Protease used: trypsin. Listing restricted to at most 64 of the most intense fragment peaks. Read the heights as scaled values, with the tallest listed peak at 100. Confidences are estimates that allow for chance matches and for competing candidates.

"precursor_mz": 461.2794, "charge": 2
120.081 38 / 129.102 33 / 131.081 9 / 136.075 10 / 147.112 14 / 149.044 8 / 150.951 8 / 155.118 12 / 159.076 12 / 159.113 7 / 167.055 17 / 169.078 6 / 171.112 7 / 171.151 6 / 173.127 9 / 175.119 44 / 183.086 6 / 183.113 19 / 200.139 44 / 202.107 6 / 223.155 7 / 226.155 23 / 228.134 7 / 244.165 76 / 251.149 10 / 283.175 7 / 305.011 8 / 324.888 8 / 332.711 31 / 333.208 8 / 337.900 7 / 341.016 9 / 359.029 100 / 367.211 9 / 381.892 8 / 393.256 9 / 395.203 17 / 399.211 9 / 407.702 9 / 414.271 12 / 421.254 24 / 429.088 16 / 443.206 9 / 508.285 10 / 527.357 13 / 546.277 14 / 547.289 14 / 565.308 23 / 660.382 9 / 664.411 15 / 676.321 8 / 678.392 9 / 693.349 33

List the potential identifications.
ASVHIGLPK
P(correct): 0.99

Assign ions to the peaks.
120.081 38 unknown / 129.102 33 y1-H2O / 131.081 9 a2 / 136.075 10 unknown / 147.112 14 y1 / 149.044 8 unknown / 150.951 8 unknown / 155.118 12 unknown / 159.076 12 b2 / 159.113 7 unknown / 167.055 17 unknown / 169.078 6 unknown / 171.112 7 unknown / 171.151 6 unknown / 173.127 9 unknown / 175.119 44 unknown / 183.086 6 unknown / 183.113 19 unknown / 200.139 44 unknown / 202.107 6 unknown / 223.155 7 unknown / 226.155 23 y2-H2O / 228.134 7 unknown / 244.165 76 y2 / 251.149 10 unknown / 283.175 7 unknown / 305.011 8 unknown / 324.888 8 unknown / 332.711 31 y6²⁺ / 333.208 8 unknown / 337.900 7 unknown / 341.016 9 unknown / 359.029 100 unknown / 367.211 9 a4 / 381.892 8 unknown / 393.256 9 unknown / 395.203 17 b4 / 399.211 9 unknown / 407.702 9 unknown / 414.271 12 y4 / 421.254 24 int(HIGL) / 429.088 16 unknown / 443.206 9 unknown / 508.285 10 b5 / 527.357 13 y5 / 546.277 14 unknown / 547.289 14 unknown / 565.308 23 b6 / 660.382 9 b7-H2O / 664.411 15 y6 / 676.321 8 unknown / 678.392 9 b7 / 693.349 33 unknown